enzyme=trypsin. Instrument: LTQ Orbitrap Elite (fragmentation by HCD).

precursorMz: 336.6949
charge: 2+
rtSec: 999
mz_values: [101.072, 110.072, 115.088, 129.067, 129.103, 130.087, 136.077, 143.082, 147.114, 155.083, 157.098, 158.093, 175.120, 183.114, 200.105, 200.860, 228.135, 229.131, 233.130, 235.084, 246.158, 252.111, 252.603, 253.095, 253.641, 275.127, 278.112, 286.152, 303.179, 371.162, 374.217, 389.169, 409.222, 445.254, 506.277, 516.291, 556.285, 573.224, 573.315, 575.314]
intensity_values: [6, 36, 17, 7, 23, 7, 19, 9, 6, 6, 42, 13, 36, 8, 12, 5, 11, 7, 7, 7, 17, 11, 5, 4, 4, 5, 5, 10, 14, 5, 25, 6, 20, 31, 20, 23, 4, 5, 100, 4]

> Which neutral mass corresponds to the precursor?
The calculation (m/z − 1.00728) × 2 returns 671.375 Da.

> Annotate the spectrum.
  573.315 y7
  157.098 b2
  175.120 y1
  445.254 y5
  374.217 y4
  129.103 a2
  516.291 y6
  409.222 b6-H2O
  246.158 y2
  115.088 internal AA-CO
  303.179 y3
  158.093 y1-NH3
  200.105 internal GAA
  228.135 b3
  286.152 y3-NH3
  143.082 internal AA
  229.131 y2-NH3
  129.067 internal GA
  101.072 internal GA-CO
  556.285 y7-NH3

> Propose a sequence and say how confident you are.
VGAAAGAR
Estimated confidence: 99%

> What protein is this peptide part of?
Abp1p (ABP1, Q5AFA8), residues 132 to 139.

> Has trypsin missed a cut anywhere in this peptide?
No missed sites.

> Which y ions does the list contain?
y1, y2, y3, y4, y5, y6 and y7.

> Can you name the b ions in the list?
b2 and b3.